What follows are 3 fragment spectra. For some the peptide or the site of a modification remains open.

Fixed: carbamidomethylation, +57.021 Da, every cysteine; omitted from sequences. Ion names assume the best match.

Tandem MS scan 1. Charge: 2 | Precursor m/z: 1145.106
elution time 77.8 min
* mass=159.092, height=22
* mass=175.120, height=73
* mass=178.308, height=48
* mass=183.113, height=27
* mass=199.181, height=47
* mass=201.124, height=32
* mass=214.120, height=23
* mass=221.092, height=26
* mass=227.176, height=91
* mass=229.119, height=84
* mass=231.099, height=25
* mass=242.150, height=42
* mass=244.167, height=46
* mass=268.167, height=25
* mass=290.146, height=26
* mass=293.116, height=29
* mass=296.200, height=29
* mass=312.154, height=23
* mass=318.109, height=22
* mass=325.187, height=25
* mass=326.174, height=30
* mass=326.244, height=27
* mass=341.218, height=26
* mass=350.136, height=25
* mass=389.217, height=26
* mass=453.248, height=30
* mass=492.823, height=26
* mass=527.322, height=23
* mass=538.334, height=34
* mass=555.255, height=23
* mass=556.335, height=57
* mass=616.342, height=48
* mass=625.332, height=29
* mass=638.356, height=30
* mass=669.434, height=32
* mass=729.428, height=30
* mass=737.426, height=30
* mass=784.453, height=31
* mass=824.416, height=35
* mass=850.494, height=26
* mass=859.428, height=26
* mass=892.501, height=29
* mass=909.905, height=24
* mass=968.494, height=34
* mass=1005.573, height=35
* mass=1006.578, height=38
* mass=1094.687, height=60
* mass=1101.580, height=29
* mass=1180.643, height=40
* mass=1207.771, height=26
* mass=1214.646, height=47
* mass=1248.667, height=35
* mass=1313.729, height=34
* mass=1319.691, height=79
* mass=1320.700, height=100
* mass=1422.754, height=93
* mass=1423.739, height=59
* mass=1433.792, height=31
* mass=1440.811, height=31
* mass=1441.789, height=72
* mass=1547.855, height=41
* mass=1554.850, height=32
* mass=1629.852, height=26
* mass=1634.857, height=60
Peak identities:
m/z 175.120: y1
m/z 199.181: a2
m/z 227.176: b2
m/z 242.150: internal LGA
m/z 290.146: y2
m/z 326.244: b3
m/z 341.218: internal LGAV
m/z 389.217: y3
m/z 616.342: y6
m/z 729.428: y7
m/z 892.501: y8
m/z 1005.573: y9
m/z 1006.578: y9 iso1
m/z 1248.667: y11
m/z 1319.691: y12
m/z 1320.700: y12 iso1
m/z 1634.857: y15
Best hit: ILVEEASN(deam)IANELYLGAVVDR
Est. probability: 70%

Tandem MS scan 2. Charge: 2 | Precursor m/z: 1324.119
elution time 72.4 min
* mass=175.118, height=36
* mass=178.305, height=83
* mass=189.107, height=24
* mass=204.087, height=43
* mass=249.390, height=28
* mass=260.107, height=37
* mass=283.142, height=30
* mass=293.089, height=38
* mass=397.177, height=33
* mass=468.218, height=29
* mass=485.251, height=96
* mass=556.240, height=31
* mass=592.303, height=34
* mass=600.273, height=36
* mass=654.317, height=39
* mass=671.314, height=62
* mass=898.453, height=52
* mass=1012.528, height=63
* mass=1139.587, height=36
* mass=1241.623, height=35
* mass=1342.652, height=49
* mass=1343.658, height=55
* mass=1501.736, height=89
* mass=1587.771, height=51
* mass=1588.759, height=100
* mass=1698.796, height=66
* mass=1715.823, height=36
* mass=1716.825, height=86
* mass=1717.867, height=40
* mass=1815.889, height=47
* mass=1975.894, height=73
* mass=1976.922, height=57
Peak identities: nothing assigned
Best hit: no confident match

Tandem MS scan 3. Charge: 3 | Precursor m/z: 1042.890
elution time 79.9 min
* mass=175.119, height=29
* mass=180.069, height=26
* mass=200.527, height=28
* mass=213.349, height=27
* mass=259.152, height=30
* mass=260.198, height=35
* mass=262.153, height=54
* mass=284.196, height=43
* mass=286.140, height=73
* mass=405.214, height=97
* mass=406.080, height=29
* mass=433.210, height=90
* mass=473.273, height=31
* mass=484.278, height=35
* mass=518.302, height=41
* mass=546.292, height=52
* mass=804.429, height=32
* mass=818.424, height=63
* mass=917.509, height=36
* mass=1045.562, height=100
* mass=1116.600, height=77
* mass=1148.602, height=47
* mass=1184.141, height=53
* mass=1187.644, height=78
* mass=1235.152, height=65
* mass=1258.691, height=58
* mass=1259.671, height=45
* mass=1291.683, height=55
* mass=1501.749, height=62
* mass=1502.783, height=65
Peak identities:
m/z 175.119: y1
m/z 262.153: y2
m/z 284.196: internal AIV
m/z 286.140: internal VAD
m/z 804.429: y8
m/z 917.509: y9
m/z 1045.562: y11
m/z 1116.600: y12
m/z 1187.644: y13
m/z 1258.691: y14
m/z 1501.749: y16
Best hit: MALN(deam)LQDKKAIVAEVNEAAAGALSAVVADSR
Est. probability: 40%
Alternatives: MALNLQDKKAIVAEVN(deam)EAAAGALSAVVADSR 20%; MALNLQDKKAIVAEVNEAAAGALSAVVADSR isolated at M+1 15%; MALNLQ(deam)DKKAIVAEVNEAAAGALSAVVADSR 10%
Deamidation and a 13C precursor both add about 1 Da.

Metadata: The digestion used trypsin. The data come from Orbitrap Fusion Lumos.